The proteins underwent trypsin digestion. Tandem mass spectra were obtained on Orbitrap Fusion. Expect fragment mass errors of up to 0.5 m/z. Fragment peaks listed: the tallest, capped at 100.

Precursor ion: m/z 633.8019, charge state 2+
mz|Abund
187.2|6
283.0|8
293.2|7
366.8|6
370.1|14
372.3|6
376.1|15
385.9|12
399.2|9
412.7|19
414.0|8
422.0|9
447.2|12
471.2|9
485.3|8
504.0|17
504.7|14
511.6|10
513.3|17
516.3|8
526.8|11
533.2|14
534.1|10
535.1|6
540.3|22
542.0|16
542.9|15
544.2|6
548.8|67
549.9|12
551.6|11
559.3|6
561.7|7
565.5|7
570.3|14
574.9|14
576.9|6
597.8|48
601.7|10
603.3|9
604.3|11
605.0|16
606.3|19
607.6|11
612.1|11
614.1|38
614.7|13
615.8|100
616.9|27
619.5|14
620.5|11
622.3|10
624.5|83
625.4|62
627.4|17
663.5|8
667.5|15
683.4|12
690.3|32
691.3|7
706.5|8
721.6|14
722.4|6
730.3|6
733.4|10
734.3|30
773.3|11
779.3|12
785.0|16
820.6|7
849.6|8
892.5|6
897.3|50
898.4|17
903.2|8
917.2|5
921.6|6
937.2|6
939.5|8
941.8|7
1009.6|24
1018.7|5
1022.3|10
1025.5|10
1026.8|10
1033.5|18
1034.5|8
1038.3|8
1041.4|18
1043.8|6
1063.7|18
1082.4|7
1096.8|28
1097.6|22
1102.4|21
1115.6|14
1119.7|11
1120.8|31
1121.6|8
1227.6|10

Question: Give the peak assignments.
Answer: 447.2 y5+, 663.5 y7+ +SE, 734.3 y8+ +A, 897.3 y9+ +Y, 1025.5 y10+ +Q, 1096.8 y11+ +A, 548.8 y11++, 820.6 b8+, 1063.7 b11+ +AGD, 1120.8 b12+ +G, 187.2 y2-NH3+, 559.3 y6-NH3+, 516.3 b5-NH3+, 624.5 parent-H2O++, 898.4 y9+ isotope, 1097.6 y11+ isotope

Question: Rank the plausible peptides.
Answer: AVAQYASEAGDGK
Conf.: firm, 99%